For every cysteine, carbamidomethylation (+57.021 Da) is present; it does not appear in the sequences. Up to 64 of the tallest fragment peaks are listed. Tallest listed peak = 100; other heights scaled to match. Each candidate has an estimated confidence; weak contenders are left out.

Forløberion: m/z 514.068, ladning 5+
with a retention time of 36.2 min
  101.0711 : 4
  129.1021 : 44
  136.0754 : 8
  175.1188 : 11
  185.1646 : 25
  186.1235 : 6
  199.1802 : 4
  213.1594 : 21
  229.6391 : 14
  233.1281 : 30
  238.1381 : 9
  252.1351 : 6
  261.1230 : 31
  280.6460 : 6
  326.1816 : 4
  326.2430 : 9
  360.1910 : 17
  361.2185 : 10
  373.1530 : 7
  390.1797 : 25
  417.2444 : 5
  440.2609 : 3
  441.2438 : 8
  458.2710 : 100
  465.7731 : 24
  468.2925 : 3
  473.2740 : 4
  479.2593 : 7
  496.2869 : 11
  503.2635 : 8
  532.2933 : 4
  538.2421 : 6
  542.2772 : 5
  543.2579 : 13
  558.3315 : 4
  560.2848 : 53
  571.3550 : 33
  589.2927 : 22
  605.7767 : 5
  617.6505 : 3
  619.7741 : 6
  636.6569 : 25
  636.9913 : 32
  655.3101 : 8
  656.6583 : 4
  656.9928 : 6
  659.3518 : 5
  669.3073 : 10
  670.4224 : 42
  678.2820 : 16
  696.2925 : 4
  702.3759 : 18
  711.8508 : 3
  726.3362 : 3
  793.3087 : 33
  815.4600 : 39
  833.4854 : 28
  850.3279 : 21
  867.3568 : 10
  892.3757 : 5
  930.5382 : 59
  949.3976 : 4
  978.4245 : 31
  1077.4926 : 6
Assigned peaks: 175.1188 -> y1 +R, 361.2185 -> y3 +SV, 458.2710 -> y4 +P, 229.6391 -> y4++, 571.3550 -> y5 +L, 670.4224 -> y6 +V, 833.4854 -> y7 +Y, 417.2444 -> y7++, 930.5382 -> y8 +P, 465.7731 -> y8++, 558.3315 -> y10++ +GK, 617.6505 -> y16+++, 636.6569 -> y17+++ +G, 390.1797 -> b3 +KM[Oxidation]N, 503.2635 -> b4 +L, 252.1351 -> b4++, 560.2848 -> b5 +G, 280.6460 -> b5++, 659.3518 -> b6 +V, 726.3362 -> b13++, 440.2609 -> y4-H2O, 441.2438 -> y4-NH3, 326.1816 -> b3-CH4SO, 373.1530 -> b3-NH3, 496.2869 -> b5-CH4SO, 542.2772 -> b5-H2O, 543.2579 -> b5-NH3, 532.2933 -> a5, 185.1646 -> int VL-CO, 186.1235 -> int GK, 213.1594 -> int VL, 233.1281 -> int PY-CO, 261.1230 -> int PY, 360.1910 -> int PYV, 473.2740 -> int PYVL, 136.0754 -> imm Y, 636.9913 -> y17+++ isotope
Suggested sequence: KM[Oxidation]NLGVGAYRDDN[Deamidated]GKPYVLPSVR [low]

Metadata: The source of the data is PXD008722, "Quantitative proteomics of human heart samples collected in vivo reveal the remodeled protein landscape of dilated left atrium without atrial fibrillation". Sampled organism(s): Homo sapiens. Conditions of this sample: material: right atrium biopsy; clinical group: mitral valve regurgitation; fraction: 11. The proteins were cleaved with trypsin. Spectra were recorded on Q Exactive using HCD fragmentation.